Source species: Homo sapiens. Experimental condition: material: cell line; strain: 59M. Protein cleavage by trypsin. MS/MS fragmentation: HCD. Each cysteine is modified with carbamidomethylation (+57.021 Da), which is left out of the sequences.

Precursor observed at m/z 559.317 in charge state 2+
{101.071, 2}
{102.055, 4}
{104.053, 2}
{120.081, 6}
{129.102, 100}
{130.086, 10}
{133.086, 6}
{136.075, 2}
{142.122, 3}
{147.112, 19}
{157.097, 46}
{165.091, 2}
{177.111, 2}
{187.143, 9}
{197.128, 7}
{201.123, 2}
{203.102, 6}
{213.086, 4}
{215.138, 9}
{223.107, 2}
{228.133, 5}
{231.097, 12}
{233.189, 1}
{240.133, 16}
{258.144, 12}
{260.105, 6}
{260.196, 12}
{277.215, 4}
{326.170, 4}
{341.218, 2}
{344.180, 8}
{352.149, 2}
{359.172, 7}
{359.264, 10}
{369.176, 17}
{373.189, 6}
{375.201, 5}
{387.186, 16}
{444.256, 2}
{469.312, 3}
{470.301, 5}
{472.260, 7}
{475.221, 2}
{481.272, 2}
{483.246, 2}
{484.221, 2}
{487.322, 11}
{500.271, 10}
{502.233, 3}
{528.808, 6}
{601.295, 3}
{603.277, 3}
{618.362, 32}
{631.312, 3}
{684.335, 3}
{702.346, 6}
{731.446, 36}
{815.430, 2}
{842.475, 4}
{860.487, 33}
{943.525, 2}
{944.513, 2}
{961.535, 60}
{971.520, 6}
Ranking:
  [Carbamyl]-ITELMQVLK: very strong
Modifications: carbamylation on the N-terminus; Elemental formula: C49H88N12O15S; Explained intensity: 86%; Backbone bonds with an ion: 8 of 8; Protein match: ATP-binding cassette sub-family D member 3 (ABCD3, P28288); Residues: 391-399; Taxon: Homo sapiens; Observed mass: 1116.619 Da; Residues whose order the peaks leave open: none
Annotated peaks: imm(Q) = 101.071, imm(E) = 102.055, imm(M) = 104.053, a1 = 129.102, y1-NH3 = 130.086, y1 = 147.112, b1 = 157.097, internal TE-CO = 203.102, internal TE-H2O = 213.086, internal QV = 228.133, internal TE = 231.097, b2-H2O = 240.133, b2 = 258.144, internal MQ = 260.105, y2 = 260.196, internal TEL-H2O = 326.170, internal QVL = 341.218, internal TEL = 344.180, internal MQV = 359.172, y3 = 359.264, b3-H2O = 369.176, internal LMQ = 373.189, b3 = 387.186, y4-H2O = 469.312, y4-NH3 = 470.301, internal LMQV = 472.260, internal TELM = 475.221, y8^2 = 481.272, y4 = 487.322, b4 = 500.271, internal ELMQ = 502.233, y5 = 618.362, b5 = 631.312, y6 = 731.446, y7-H2O = 842.475, y7 = 860.487, y8-H2O = 943.525, y8-NH3 = 944.513, y8 = 961.535, b8 = 971.520